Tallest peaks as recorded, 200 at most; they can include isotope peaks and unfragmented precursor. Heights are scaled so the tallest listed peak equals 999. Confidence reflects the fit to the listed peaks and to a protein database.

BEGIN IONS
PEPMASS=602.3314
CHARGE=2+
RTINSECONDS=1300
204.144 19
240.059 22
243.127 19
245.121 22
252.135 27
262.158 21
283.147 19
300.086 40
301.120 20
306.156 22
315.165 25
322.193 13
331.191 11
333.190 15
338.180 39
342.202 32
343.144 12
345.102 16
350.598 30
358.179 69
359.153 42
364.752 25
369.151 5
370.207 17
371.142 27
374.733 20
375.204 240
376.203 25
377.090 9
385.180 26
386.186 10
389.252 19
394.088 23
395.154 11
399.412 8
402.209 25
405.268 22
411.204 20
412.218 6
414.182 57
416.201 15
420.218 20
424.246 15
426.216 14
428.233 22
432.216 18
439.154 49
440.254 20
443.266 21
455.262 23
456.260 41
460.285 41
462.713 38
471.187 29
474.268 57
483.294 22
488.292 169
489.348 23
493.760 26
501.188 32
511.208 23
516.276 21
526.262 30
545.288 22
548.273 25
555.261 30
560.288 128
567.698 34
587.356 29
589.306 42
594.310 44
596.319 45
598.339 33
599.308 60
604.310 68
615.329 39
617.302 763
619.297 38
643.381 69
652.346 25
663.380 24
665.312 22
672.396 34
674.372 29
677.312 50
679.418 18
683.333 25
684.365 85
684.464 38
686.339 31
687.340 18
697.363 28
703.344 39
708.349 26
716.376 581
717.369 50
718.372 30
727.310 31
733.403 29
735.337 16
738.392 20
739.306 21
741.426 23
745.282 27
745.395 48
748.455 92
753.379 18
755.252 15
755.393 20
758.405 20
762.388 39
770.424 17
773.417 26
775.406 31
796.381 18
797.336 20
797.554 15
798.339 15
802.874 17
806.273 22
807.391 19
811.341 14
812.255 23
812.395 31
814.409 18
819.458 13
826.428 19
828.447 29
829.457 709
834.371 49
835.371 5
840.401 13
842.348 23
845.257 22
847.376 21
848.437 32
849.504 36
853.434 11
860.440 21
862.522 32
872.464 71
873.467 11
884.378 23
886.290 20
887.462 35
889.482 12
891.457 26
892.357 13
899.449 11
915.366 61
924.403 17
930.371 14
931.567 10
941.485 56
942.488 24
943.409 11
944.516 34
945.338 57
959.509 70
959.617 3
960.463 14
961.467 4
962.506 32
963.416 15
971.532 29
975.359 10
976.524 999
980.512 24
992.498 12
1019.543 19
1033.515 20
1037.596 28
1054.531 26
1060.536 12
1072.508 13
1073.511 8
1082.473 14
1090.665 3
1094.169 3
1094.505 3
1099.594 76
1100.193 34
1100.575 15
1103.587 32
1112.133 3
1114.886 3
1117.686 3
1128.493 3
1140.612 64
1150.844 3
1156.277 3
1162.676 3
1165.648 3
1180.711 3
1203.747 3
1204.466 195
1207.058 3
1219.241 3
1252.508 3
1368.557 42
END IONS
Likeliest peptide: NIFLVGPMGAGK 0.99
Mods: none | Formula: C55H90N14O14S | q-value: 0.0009 | Neutral mass: 1202.648 Da | Residues the ladder does not order: N1-I2, G9-K12
Peak assignments: y4-NH3 at 315.165; GPMG internal at 343.144; b3-NH3 at 358.179; b3 at 375.204; PMGAG internal at 414.182; b4 at 488.292; y6 at 560.288; b5 at 587.356; y7 at 617.302; y8 at 716.376; b7 at 741.426; y9 at 829.457; b8 at 872.464; b8+i at 873.467; y10-NH3 at 959.509; y10 at 976.524

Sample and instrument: Protease: trypsin. The data come from timsTOF Pro.